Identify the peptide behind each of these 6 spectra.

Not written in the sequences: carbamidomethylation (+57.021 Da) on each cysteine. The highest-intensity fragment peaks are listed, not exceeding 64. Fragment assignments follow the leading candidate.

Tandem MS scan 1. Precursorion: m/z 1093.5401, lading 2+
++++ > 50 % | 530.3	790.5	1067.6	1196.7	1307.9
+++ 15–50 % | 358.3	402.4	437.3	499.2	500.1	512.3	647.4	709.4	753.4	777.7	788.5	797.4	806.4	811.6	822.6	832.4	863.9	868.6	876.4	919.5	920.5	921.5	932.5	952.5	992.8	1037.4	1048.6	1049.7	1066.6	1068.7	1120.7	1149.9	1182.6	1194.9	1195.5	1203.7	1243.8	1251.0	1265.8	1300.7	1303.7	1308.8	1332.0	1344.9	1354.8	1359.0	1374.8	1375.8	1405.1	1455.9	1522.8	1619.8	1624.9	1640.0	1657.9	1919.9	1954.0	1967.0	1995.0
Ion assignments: 402.4 -> y3+ +NLR, 530.3 -> y4+ +Q, 790.5 -> y6+ +ME, 919.5 -> y7+ +E, 1066.6 -> y8+ +F, 1194.9 -> y9+ +K, 1307.9 -> y10+ +I, 806.4 -> y12++ +FR, 863.9 -> y13++ +D, 1954.0 -> y15+ +LD, 992.8 -> b8+, 1120.7 -> b9+ +K, 512.3 -> y4-H2O+, 1048.6 -> y8-H2O+, 1640.0 -> b13-NH3+, 1995.0 -> b16-NH3+, 1308.8 -> y10+ isotope
Peptide: MTLDDFRIKFEMEQNLR (0.99)
Modified residues: none; Error: -0.2 ppm

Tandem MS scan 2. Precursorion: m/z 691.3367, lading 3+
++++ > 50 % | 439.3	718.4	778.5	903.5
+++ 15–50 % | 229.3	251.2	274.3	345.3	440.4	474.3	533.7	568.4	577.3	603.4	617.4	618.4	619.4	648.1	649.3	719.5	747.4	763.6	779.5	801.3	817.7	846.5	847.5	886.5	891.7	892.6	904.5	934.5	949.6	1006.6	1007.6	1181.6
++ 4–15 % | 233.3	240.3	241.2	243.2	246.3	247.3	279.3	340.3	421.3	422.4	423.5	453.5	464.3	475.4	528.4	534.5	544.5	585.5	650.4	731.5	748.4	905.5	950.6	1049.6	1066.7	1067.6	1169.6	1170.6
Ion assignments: 274.3 -> y2+ +VR, 345.3 -> y3+ +A, 474.3 -> y4+ +E, 603.4 -> y5+ +E, 718.4 -> y6+ +D, 846.5 -> y7+ +Q, 903.5 -> y8+ +G, 1066.7 -> y9+ +Y, 533.7 -> y9++, 1181.6 -> y10+ +D, 648.1 -> y11++ +I, 817.7 -> y14++ +PLE, 439.3 -> b3+ +KFY, 778.5 -> b6+ +PLE, 1006.6 -> b8+ +ID, 1169.6 -> b9+ +Y, 585.5 -> b9++, 949.6 -> b16++, 886.5 -> y8-NH3+, 421.3 -> b3-H2O+, 440.4 -> b3+ isotope, 475.4 -> y4+ isotope, 719.5 -> y6+ isotope, 779.5 -> b6+ isotope, 847.5 -> y7+ isotope, 904.5 -> y8+ isotope, 1007.6 -> b8+ isotope
Peptide: KFYPLEIDYGQDEEAVR (0.99)
Modified residues: none; Error: -0.8 ppm

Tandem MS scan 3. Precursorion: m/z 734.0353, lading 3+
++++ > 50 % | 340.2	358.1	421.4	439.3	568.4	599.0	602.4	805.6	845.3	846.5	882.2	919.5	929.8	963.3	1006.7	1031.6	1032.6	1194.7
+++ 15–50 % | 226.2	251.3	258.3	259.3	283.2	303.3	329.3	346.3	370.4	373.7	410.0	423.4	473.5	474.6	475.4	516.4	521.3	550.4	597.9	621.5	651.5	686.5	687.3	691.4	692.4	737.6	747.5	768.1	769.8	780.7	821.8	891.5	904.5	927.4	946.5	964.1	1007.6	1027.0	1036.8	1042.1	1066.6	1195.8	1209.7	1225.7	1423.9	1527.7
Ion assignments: 303.3 -> y2+ +RK, 473.5 -> y4+ +AV, 602.4 -> y5+ +E, 846.5 -> y7+ +DE, 1031.6 -> y9+ +GQ, 516.4 -> y9++, 1194.7 -> y10+ +Y, 597.9 -> y10++, 963.3 -> y16++, 1036.8 -> y17++ +F, 691.4 -> y17+++, 439.3 -> b3+ +KFY, 891.5 -> b7+, 1006.7 -> b8+ +D, 258.3 -> b2-H2O+, 259.3 -> b2-NH3+, 621.5 -> a5+, 1007.6 -> b8+ isotope, 1032.6 -> y9+ isotope, 1195.8 -> y10+ isotope
Peptide: KFYPLEIDYGQDEEAVRK (0.99)
Modified residues: none; Error: -0.3 ppm

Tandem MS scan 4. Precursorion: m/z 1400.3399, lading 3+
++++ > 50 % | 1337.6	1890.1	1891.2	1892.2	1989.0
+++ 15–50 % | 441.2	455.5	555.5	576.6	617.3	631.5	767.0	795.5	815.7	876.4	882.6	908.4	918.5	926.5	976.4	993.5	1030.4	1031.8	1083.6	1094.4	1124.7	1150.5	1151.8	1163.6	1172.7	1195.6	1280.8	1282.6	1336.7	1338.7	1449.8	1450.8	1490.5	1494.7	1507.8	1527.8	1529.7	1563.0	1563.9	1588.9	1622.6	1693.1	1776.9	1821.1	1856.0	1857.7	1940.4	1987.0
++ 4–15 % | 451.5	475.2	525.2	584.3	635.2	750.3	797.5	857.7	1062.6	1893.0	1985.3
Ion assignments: 795.5 -> y7+, 908.4 -> y8+ +I, 1094.4 -> y10+ +EG, 1336.7 -> y13+ +NGA, 1449.8 -> y14+ +I, 1563.0 -> y15+ +L, 1890.1 -> y18+ +PMV, 1172.7 -> y22++, 1151.8 -> b9+, 576.6 -> b9++, 1280.8 -> b10+ +E, 1693.1 -> b13+ +PEW, 1856.0 -> b14+ +Y, 1987.0 -> b15+ +M, 750.3 -> b6-H2O+, 1450.8 -> y14+ isotope, 1891.2 -> y18+ isotope
Peptide: FLYDDNQRVEPEWYMPIIPMVLINGAEGIGTGWSCK (0.90)
Modified residues: only the fixed ones; Error: -0.6 ppm

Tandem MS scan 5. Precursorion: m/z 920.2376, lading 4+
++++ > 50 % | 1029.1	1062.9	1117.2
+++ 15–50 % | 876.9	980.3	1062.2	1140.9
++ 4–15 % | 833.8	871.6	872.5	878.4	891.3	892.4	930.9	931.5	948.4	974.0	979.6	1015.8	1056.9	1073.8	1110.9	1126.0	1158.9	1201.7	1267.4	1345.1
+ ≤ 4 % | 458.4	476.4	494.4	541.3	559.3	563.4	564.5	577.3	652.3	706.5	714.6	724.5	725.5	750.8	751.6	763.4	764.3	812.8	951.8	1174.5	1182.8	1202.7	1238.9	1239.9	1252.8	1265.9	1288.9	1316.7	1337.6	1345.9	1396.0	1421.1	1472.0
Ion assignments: 891.3 -> y16++, 948.4 -> y17++ +N, 1126.0 -> y20++ +KQV, 1345.1 -> y24++, 979.6 -> y26+++ +FT, 1201.7 -> b11+, 476.4 -> b5-H2O+, 577.3 -> b6-H2O+, 872.5 -> b8-NH3+, 1202.7 -> b11+ isotope
Peptide: TGTAYTFFTPNNIKQVNDLISVLREANQAINPK (0.85); alternatively none of these (0.15)
Modified residues: none; Error: -0.0 ppm

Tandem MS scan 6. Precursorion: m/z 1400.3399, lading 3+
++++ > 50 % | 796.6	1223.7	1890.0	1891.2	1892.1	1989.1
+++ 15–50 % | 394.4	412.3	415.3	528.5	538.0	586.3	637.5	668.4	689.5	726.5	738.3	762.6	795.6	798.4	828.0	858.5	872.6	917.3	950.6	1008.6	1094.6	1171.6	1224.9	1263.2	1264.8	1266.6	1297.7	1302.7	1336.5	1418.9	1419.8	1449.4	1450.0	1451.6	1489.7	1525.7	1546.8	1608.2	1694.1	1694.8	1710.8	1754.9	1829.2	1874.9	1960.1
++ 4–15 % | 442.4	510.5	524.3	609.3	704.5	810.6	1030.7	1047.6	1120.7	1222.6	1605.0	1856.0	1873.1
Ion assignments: 394.4 -> y3+ +SCK, 637.5 -> y5+ +GW, 738.3 -> y6+ +T, 795.6 -> y7+ +G, 1094.6 -> y10+ +EGI, 1222.6 -> y12+ +GA, 1336.5 -> y13+ +N, 1450.0 -> y14+ +I, 1890.0 -> y18+, 689.5 -> b11++, 1856.0 -> b14+ +EWY, 1873.1 -> y18-NH3+, 1451.6 -> y26-H2O++, 1694.1 -> b29-H2O++, 1489.7 -> b24++ or b12-NH3+, 1891.2 -> y18+ isotope
Peptide: FLYDDNQRVEPEWYMPIIPMVLINGAEGIGTGWSCK (0.90)
Modified residues: only the fixed ones; Error: -0.6 ppm

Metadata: The origin of the sample is Gallus gallus. The protease used was trypsin. What were the spectra measured on? LTQ Orbitrap Velos. Fragment masses are of low resolution, good to about 0.5 m/z.